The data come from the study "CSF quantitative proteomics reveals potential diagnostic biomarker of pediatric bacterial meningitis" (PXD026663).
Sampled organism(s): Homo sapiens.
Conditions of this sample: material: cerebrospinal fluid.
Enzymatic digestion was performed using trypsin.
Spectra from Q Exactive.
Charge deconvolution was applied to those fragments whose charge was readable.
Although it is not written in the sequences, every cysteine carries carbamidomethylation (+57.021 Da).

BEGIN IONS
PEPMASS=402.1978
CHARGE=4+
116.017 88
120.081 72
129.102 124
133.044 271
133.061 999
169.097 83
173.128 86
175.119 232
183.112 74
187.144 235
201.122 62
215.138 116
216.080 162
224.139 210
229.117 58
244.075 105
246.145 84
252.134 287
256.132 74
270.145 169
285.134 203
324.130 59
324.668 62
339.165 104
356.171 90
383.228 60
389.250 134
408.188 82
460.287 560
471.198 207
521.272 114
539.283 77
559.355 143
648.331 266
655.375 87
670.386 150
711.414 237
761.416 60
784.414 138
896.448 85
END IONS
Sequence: FHADICTLSEKER
ID confidence: 0.99
Modifications: only the fixed ones; Calculated monoisotopic mass: 1604.7617 Da; Error: +0.3 ppm; Bond coverage: 6 of 12; Specificity: one end was not made by the enzyme
Assigned peaks:
  120.08 Imm-F
  133.04 Imm-C(cam)
  175.12 y1
  285.13 b2
  324.67 y5^2
  356.17 b3
  471.20 b4
  648.33 y5
  761.42 y6